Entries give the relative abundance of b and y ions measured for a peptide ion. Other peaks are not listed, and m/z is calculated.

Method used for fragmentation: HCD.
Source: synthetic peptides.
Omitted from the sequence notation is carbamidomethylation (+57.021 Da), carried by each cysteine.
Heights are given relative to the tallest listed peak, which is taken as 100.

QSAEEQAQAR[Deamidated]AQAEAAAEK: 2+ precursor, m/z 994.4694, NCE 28
147.113 13 y1
216.098 13 b2
276.155 18 y2
347.193 53 y3
418.230 42 y4
489.267 51 y5
545.220 15 b5
618.309 31 y6
673.279 12 b6
689.346 51 y7
744.316 15 b7
817.405 53 y8
872.374 24 b8
888.442 100 y9
943.412 12 b9
1045.527 36 y10
1116.564 61 y11
1244.623 36 y12
1315.660 32 y13

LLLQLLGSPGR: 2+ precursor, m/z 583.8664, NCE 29
227.175 66 b2
329.193 20 y3
340.259 22 b3
414.240 5 y8^2
416.225 16 y4
468.318 31 b4
470.782 15 y9^2
473.247 100 y5
581.402 18 b5
586.331 85 y6
699.415 69 y7
827.473 43 y8
940.557 40 y9

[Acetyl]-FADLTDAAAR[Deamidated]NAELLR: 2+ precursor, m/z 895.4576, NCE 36
175.119 32 y1
261.123 32 b2
288.203 12 y2
376.150 100 b3
401.287 16 y3
489.234 33 b4
530.330 11 y4
590.282 15 b5
601.367 13 y5
705.309 4 b6
715.410 43 y6
776.346 9 b7
872.495 11 y7
943.532 25 y8
1014.569 27 y9
1085.606 12 y10
1200.633 15 y11
1301.681 11 y12

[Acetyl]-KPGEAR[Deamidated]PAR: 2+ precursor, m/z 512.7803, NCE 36
175.119 74 y1
268.166 35 b2
325.187 34 b3
343.209 95 y3
427.728 45 y8^2
454.230 9 b4
500.294 8 y4
571.331 50 y5
700.374 14 y6
757.395 100 y7
854.448 94 y8

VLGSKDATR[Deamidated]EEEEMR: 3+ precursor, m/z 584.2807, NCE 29
175.119 11 y1
213.160 38 b2
270.181 2 b3
306.159 17 y2
435.202 16 y3
564.245 28 y4
600.335 2 b6
671.372 3 b7
693.287 33 y5
697.814 5 y11^2
741.330 3 y12^2
769.841 100 y13^2
772.420 7 b8
822.330 46 y6
826.383 35 y14^2
979.415 2 y7
1151.500 2 y9

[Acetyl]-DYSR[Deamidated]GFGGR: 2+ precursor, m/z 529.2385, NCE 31
175.119 3 y1
232.140 6 y2
289.162 23 y3
321.108 22 b2
408.140 7 b3
436.230 14 y4
493.252 100 y5
650.337 12 y6
737.369 17 y7
900.432 2 y8

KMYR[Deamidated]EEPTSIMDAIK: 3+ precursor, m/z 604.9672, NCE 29
147.113 22 y1
260.143 4 b2
260.197 4 y2
331.234 16 y3
355.171 3 b5^2
423.206 12 b3
446.261 17 y4
468.218 3 b7^2
488.263 83 y9^2
518.742 3 b8^2
577.301 81 y5
690.385 37 y6
709.334 27 b5
777.417 100 y7
838.376 57 b6
878.465 43 y8
975.518 68 y9
1123.509 3 b9

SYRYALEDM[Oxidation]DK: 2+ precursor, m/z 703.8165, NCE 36
147.113 40 y1
251.103 7 b2
262.140 41 y2
407.204 20 b3
409.175 18 y3
499.733 4 b8^2
524.202 8 y4
570.267 7 b4
641.304 21 b5
653.245 4 y5
754.388 29 b6
766.329 4 y6
837.366 3 y7
883.431 35 b7
998.458 100 b8
1000.429 3 y8
1145.493 3 b9
1260.520 4 b10

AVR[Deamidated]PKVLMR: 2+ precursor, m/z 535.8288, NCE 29
171.113 24 b2
175.119 4 y1
328.198 6 b3
372.233 14 y6^2
419.243 2 y3
450.776 19 y7^2
500.310 3 y8^2
518.312 5 y4
646.407 4 y5
743.460 100 y6
900.545 5 y7

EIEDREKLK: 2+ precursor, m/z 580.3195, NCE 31
147.113 98 y1
243.134 27 b2
260.197 67 y2
337.221 5 y5^2
388.292 10 y3
394.735 8 y6^2
450.725 9 b7^2
459.256 19 y7^2
507.267 75 b8^2
515.798 45 y8^2
673.436 19 y5
772.347 22 b6
788.462 23 y6
900.442 91 b7
917.505 76 y7
1013.526 100 b8

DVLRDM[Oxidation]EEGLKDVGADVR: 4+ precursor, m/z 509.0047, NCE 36
175.119 9 y1
215.103 14 b2
274.187 100 y2
389.214 7 y3
430.235 8 y8^2
460.251 5 y4
484.288 2 b4
515.288 4 y10^2
517.273 30 y5
525.256 1 b14^3
569.277 3 y15^3
579.809 3 y11^2
599.315 4 b5
606.972 9 y16^3
616.341 19 y6
644.331 1 y12^2
651.822 2 b11^2
709.335 2 b12^2
731.368 33 y7
746.350 2 b6
859.463 7 y8
875.393 2 b7

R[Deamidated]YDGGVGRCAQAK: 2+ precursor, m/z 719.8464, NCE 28
147.113 11 y1
218.150 18 y2
321.156 3 b2
436.183 4 b3
502.259 48 y10^2
547.246 3 b10^2
559.772 20 y11^2
611.275 3 b11^2
641.304 100 y12^2
646.794 2 b12^2
790.399 14 y7
889.467 3 y8
946.489 7 y9
1003.510 28 y10
1093.484 3 b10
1118.537 21 y11
1221.543 9 b11
1281.600 9 y12
1292.580 8 b12

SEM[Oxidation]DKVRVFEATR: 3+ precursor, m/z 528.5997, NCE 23
175.119 6 y1
217.082 32 b2
347.204 10 y3
364.117 4 b3
431.708 14 b7^2
439.746 14 y7^2
476.246 7 y4
479.144 13 b4
481.242 9 b8^2
489.280 26 y8^2
553.327 53 y9^2
554.776 7 b9^2
607.239 2 b5
610.841 45 y10^2
619.298 7 b10^2
623.315 9 y5
684.359 100 y11^2
705.340 4 b12^2
706.308 4 b6
722.383 6 y6
748.880 2 y12^2